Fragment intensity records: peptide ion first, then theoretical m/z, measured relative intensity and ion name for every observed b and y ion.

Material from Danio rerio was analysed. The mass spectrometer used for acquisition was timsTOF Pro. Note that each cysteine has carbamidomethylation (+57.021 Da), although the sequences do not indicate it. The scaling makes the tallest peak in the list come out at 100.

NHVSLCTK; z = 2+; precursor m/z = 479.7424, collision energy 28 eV
608.3073 = 100.0 y(5)
351.1775 = 57.8 b(3)
707.3756 = 39.3 y(6)
252.1091 = 35.3 b(2)
551.2936 = 27.7 b(5)
521.2752 = 26.6 y(4)
711.3243 = 23.7 b(6)
408.1911 = 22.5 y(3)
844.4346 = 19.1 y(7)
812.3719 = 12.7 b(7)
248.1605 = 7.5 y(2)
438.2096 = 5.8 b(4)

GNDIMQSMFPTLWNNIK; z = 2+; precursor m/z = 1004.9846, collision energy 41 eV
674.3621 = 100.0 y(5)
400.1827 = 94.4 b(4)
659.2817 = 81.5 b(6)
746.3138 = 75.9 b(7)
374.2398 = 74.1 y(3)
287.0986 = 64.8 b(3)
488.2827 = 62.9 y(4)
1024.4226 = 51.9 b(9)
531.2231 = 44.4 b(5)
888.4938 = 38.9 y(7)
1132.6150 = 37.0 y(9)
985.5466 = 16.7 y(8)

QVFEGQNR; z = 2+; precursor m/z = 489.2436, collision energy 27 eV
474.2419 = 100.0 y(4)
849.4213 = 85.1 y(7)
750.3529 = 63.2 y(6)
417.2205 = 62.1 y(3)
289.1619 = 55.2 y(2)
375.2027 = 51.7 b(3)
603.2845 = 47.1 y(5)

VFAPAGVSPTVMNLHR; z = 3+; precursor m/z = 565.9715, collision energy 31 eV
689.8666 = 100.0 y(13)(2+)
385.2105 = 66.1 y(6)(2+)
605.8217 = 61.6 y(11)(2+)
670.3453 = 58.1 y(5)
247.1441 = 50.9 b(2)
642.3610 = 49.1 b(7)
415.2340 = 47.3 b(4)
967.5142 = 47.3 y(8)
335.6763 = 45.5 y(5)(2+)
484.2607 = 43.8 y(8)(2+)
318.1812 = 42.8 b(3)
769.4138 = 42.8 y(6)
641.3403 = 42.0 y(12)(2+)
543.2925 = 37.5 b(6)
539.3049 = 36.6 y(4)
1281.6732 = 33.9 y(12)
312.1779 = 33.0 y(2)
425.2619 = 29.5 y(3)
725.3852 = 25.0 y(14)(2+)
870.4614 = 24.1 y(7)
798.9194 = 20.5 y(15)(2+)
1054.5463 = 19.6 y(9)
1210.6361 = 17.0 y(11)
527.7767 = 13.4 y(9)(2+)
1026.5619 = 9.8 b(11)

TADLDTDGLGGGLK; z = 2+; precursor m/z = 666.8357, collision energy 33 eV
601.3668 = 100.0 y(7)
617.2777 = 96.8 b(6)
431.2613 = 95.2 y(5)
516.2300 = 87.1 b(5)
544.3453 = 83.9 y(6)
1045.5524 = 79.1 y(11)
374.2398 = 66.1 y(4)
716.3937 = 66.1 y(8)
401.2031 = 54.8 b(4)
932.4683 = 41.9 y(10)
288.1190 = 38.7 b(3)
817.4414 = 32.3 y(9)
1160.5793 = 30.6 y(12)
317.2183 = 16.1 y(3)

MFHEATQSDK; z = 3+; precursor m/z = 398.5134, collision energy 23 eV
458.2120 = 100.0 y(8)(2+)
778.3577 = 71.6 y(7)
531.7462 = 56.7 y(9)(2+)
349.1718 = 39.0 y(3)
289.6426 = 36.2 y(5)(2+)
416.1751 = 36.2 b(3)
616.2548 = 36.2 b(5)
649.3151 = 35.4 y(6)
915.4166 = 34.0 y(8)
359.1549 = 29.8 b(6)(2+)
578.2780 = 29.1 y(5)
262.1397 = 25.5 y(2)
545.2177 = 19.9 b(4)
717.3025 = 19.9 b(6)
477.2303 = 14.9 y(4)

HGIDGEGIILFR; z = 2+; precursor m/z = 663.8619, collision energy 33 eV
609.2627 = 100.0 b(6)
308.1717 = 78.7 b(3)
423.1987 = 78.7 b(4)
718.4610 = 70.7 y(6)
661.4396 = 65.3 y(5)
779.3682 = 57.3 b(8)
904.5251 = 56.0 y(8)
666.2842 = 36.0 b(7)
1019.5520 = 36.0 y(9)
195.0876 = 32.0 b(2)
1189.6576 = 32.0 y(11)
847.5036 = 25.3 y(7)
480.2201 = 17.3 b(5)
1005.5364 = 14.7 b(10)
435.2714 = 13.3 y(3)
548.3555 = 13.3 y(4)
322.1874 = 12.0 y(2)
1132.6361 = 12.0 y(10)

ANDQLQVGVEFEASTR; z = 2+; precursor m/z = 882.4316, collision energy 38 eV
710.3468 = 100.0 y(6)
995.4792 = 91.9 y(9)
563.2784 = 85.5 y(5)
301.1143 = 83.9 b(3)
363.1987 = 82.3 y(3)
434.2358 = 82.3 y(4)
276.1666 = 74.2 y(2)
769.3839 = 59.7 b(7)
429.1729 = 53.2 b(4)
839.3893 = 53.2 y(7)
1094.5476 = 53.2 y(10)
542.2569 = 43.6 b(5)
925.4738 = 35.5 b(9)
826.4053 = 21.0 b(8)
670.3155 = 17.7 b(6)
938.4578 = 17.7 y(8)
1054.5164 = 16.1 b(10)
1222.6062 = 14.5 y(11)

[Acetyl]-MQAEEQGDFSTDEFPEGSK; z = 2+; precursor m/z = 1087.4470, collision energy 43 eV
517.2617 = 100.0 y(5)
373.1540 = 48.5 b(3)
302.1169 = 39.6 b(2)
502.1966 = 39.2 b(4)
631.2392 = 33.9 b(5)
759.2978 = 23.8 b(6)
931.3462 = 20.7 b(8)
664.3301 = 17.6 y(6)
291.1663 = 16.3 y(3)
420.2089 = 15.9 y(4)
816.3193 = 14.5 b(7)
1165.4467 = 13.2 b(10)
1096.4794 = 12.8 y(10)
908.3996 = 10.6 y(8)
1078.4146 = 10.6 b(9)
1358.5747 = 9.7 y(12)
1009.4473 = 8.8 y(9)
1415.5962 = 8.8 y(13)
793.3727 = 4.4 y(7)
1243.5477 = 4.0 y(11)

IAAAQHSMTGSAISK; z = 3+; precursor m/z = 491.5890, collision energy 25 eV
644.8193 = 100.0 y(13)(2+)
680.3379 = 94.2 y(14)(2+)
563.7691 = 78.1 b(12)(2+)
509.7529 = 50.3 y(10)(2+)
573.7822 = 41.3 y(11)(2+)
505.2980 = 39.4 y(5)
296.6637 = 36.8 b(6)(2+)
794.4077 = 31.0 y(8)
562.3195 = 29.7 y(6)
347.2289 = 23.9 y(3)
679.3522 = 21.3 b(7)
1126.5310 = 21.3 b(12)
609.3008 = 20.0 y(12)(2+)
663.3672 = 16.8 y(7)
881.4397 = 16.8 y(9)
1018.4986 = 14.2 y(10)
620.3112 = 11.6 b(13)(2+)
1055.4939 = 9.0 b(11)
418.2660 = 6.5 y(4)
234.1448 = 5.8 y(2)

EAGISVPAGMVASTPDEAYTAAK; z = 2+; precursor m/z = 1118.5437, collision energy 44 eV
371.1925 = 100.0 b(4)
553.2980 = 41.9 y(5)
557.2930 = 39.5 b(6)
624.3351 = 37.1 y(6)
965.4575 = 35.5 y(9)
868.4047 = 34.7 y(8)
1153.5371 = 30.6 y(11)
289.1870 = 26.6 y(3)
1066.5051 = 26.6 y(10)
913.4448 = 22.6 b(10)
1323.6427 = 22.6 y(13)
654.3457 = 21.8 b(7)
1083.5503 = 19.4 b(12)
782.4043 = 18.5 b(9)
1012.5132 = 18.5 b(11)
390.2347 = 17.7 y(4)
1224.5742 = 16.9 y(12)
753.3777 = 14.5 y(7)
1679.7946 = 9.7 y(17)
458.2245 = 8.1 b(5)
725.3828 = 8.1 b(8)
1170.5824 = 7.3 b(13)

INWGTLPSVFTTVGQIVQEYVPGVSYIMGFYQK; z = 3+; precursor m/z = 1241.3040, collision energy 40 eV
642.3246 = 100.0 y(5)
414.2136 = 91.2 b(3)
438.2347 = 91.2 y(3)
1004.4979 = 79.7 y(17)(2+)
869.4516 = 68.4 b(8)
1488.7555 = 68.4 y(13)
572.2827 = 67.1 b(5)
685.3668 = 67.1 b(6)
695.3472 = 67.1 y(12)(2+)
228.1343 = 64.6 b(2)
1153.5800 = 60.7 y(20)(2+)
1136.5446 = 54.4 y(9)
826.4131 = 53.2 y(14)(2+)
773.3651 = 38.0 y(6)
1115.5884 = 38.0 b(10)
585.3031 = 36.7 y(4)
1049.5125 = 31.6 y(8)
782.4196 = 30.4 b(7)
471.2350 = 27.9 b(4)
886.4492 = 27.9 y(7)
968.5200 = 27.9 b(9)
1304.1619 = 27.9 y(23)(2+)
1389.6871 = 26.6 y(12)
744.8814 = 16.5 y(13)(2+)
1416.7522 = 13.9 b(13)

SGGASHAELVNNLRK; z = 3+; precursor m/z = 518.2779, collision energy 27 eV
644.3839 = 100.0 y(5)
530.3409 = 68.4 y(4)
733.3972 = 67.8 y(14)(2+)
528.8116 = 60.3 y(9)(2+)
743.4523 = 49.2 y(6)
322.6956 = 43.7 y(5)(2+)
349.1486 = 37.7 b(8)(2+)
265.6741 = 36.2 y(4)(2+)
640.8571 = 36.2 y(11)(2+)
372.2298 = 33.2 y(6)(2+)
273.1194 = 30.7 b(4)
202.0822 = 30.2 b(3)
597.3411 = 29.6 y(10)(2+)
697.2900 = 29.6 b(8)
416.2980 = 28.6 y(3)
704.8864 = 28.6 y(13)(2+)
428.7718 = 23.6 y(7)(2+)
703.8604 = 23.6 b(14)(2+)
985.5789 = 23.6 y(8)
1056.6160 = 22.6 y(9)
405.6907 = 21.1 b(9)(2+)
303.2139 = 18.6 y(2)
568.2474 = 18.6 b(7)
497.2103 = 16.1 b(6)
810.3741 = 15.1 b(9)
676.3757 = 12.6 y(12)(2+)
360.1514 = 12.1 b(5)
455.2249 = 11.1 b(10)(2+)
856.5363 = 6.0 y(7)
909.4424 = 6.0 b(10)
1023.4854 = 6.0 b(11)

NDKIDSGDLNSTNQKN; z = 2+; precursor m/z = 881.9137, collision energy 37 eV
261.1557 = 100.0 y(2)
358.1721 = 81.8 b(3)
503.2572 = 60.2 y(4)
673.3151 = 58.0 b(6)
604.3049 = 56.8 y(5)
691.3369 = 54.5 y(6)
389.2143 = 52.3 y(3)
471.2562 = 48.9 b(4)
586.2831 = 47.7 b(5)
1159.5226 = 42.0 b(11)
805.3799 = 38.6 y(7)
1177.5443 = 37.5 y(11)
730.3366 = 34.1 b(7)
1033.4908 = 28.4 y(9)
1072.4906 = 27.3 b(10)
1502.6718 = 25.0 b(14)
958.4476 = 12.5 b(9)
1090.5123 = 12.5 y(10)
1260.5702 = 12.5 b(12)
845.3635 = 10.2 b(8)
918.4639 = 10.2 y(8)